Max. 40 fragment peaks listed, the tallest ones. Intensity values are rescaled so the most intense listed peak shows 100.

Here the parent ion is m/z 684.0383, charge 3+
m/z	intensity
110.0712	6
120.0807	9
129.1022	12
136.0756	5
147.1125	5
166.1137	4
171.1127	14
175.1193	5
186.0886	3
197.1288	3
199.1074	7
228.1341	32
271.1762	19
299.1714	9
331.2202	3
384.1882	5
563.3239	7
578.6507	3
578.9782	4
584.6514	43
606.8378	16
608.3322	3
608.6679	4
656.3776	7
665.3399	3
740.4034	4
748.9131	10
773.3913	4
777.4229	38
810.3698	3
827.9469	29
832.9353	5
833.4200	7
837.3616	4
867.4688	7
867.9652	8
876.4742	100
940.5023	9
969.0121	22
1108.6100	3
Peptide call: LGGAPTGQGVSPSPSAILERR
Confidence: confident, 99%
Modified residues: none
Formula: C87H148N28O29
Theoretical neutral mass: 2049.0967 Da
Mass error: -1.8 ppm
Explained intensity: 76%
Cleavages seen: 12 of 20
Source protein: SRC kinase signaling inhibitor 1 (Srcin1, Q9QWI6)
Residues: 420-440
Taxon: Mus musculus
Order taken from the database: Q8-G9, P12-E19
Peak annotations:
175.1193,y1+ +R
331.2202,y2+ +R
166.1137,y2++
563.3239,y10++
606.8378,y11++ +S
656.3776,y12++ +V
748.9131,y14++ +QG
777.4229,y15++ +G
827.9469,y16++ +T
876.4742,y17++ +P
608.3322,y18+++ +A
940.5023,y19++ +G
969.0121,y20++ +G
171.1127,b2+ +LG
228.1341,b3+ +G
299.1714,b4+ +A
1108.6100,y10-NH3+
740.4034,y14-NH3++
867.4688,y17-H2O++
867.9652,y17-NH3++
271.1762,a4+
186.0886,int(GQ)
199.1074,int(PT)
384.1882,int(PTGQ)
608.6679,y18+++ 13C

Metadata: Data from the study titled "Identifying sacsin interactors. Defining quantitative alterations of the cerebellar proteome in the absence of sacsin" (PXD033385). Organisms in this study: Homo sapiens and Mus musculus. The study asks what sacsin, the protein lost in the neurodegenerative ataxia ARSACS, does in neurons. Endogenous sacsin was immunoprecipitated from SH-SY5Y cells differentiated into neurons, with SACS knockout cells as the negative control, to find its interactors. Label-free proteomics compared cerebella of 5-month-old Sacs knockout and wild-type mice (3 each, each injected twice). The sample: strain: C57BL/6; material: cerebellum; genotype: Sacs knockout; extract: whole tissue lysate (8 M urea); method: Orbitrap Exploris 480. Enzymatic digestion was performed using trypsin. Fragmentation by HCD.